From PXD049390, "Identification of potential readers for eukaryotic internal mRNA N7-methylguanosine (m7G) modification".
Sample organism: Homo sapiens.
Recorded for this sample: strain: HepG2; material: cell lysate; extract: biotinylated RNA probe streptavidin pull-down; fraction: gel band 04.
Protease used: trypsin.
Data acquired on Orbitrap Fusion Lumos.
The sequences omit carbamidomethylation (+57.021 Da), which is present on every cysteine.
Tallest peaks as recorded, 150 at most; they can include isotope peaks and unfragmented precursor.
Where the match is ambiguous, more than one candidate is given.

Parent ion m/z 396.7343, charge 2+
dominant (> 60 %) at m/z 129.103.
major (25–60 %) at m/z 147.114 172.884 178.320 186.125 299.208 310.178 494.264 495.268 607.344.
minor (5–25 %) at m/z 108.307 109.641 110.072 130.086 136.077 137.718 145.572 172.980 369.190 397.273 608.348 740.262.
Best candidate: GKLPSYK
Assignment confidence: 0.98
Other contenders: n/a
Molecular formula: C37H61N9O10; Explained intensity: 69%; Bonds covered: 4 of 6; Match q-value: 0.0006; Taxon: Homo sapiens; Neutral mass: 791.454 Da
Peak identities:
  129.10 y1-18
  130.09 y1-17
  136.08 Imm-Y
  147.11 y1
  186.13 b2
  299.21 b3
  310.18 y2
  494.26 y4
  495.27 y4 isotope
  607.34 y5
  608.35 y5 isotope